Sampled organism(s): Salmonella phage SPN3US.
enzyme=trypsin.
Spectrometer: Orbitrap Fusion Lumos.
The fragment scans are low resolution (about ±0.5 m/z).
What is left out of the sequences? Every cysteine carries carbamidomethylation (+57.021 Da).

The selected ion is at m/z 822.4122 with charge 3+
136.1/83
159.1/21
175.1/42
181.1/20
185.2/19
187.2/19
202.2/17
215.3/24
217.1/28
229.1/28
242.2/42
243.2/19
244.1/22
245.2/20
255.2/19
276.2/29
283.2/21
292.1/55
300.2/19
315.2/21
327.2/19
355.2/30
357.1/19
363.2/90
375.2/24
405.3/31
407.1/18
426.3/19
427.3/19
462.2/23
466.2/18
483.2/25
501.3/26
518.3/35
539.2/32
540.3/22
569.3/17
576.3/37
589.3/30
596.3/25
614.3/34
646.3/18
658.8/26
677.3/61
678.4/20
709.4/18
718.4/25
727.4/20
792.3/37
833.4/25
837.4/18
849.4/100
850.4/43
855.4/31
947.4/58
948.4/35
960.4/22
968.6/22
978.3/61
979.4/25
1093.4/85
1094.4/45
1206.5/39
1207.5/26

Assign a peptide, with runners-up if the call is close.
1. GGSVEALLGAIYQLDEGDTNVSTR: very strong, 99%

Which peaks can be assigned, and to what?
m/z 175.1: y1
m/z 276.2: y2
m/z 363.2: y3
m/z 462.2: y4
m/z 576.3: y5
m/z 677.3: y6
m/z 792.3: y7
m/z 849.4: y8
m/z 978.3: y9
m/z 1093.4: y10
m/z 1206.5: y11
m/z 202.2: b3
m/z 501.3: b6
m/z 614.3: b7
m/z 727.4: b8
m/z 855.4: b10
m/z 968.6: b11
m/z 960.4: y9-H2O
m/z 658.8: y12-H2O^2
m/z 483.2: b6-H2O
m/z 596.3: b7-H2O
m/z 709.4: b8-H2O
m/z 837.4: b17^2 or b10-H2O
m/z 136.1: imm. Y
m/z 678.4: y6 isotope
m/z 850.4: y8 isotope
m/z 979.4: y9 isotope
m/z 1094.4: y10 isotope
m/z 1207.5: y11 isotope

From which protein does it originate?
Uncharacterized protein (SPN3US_0243, G5DEY6), residues 318 to 341.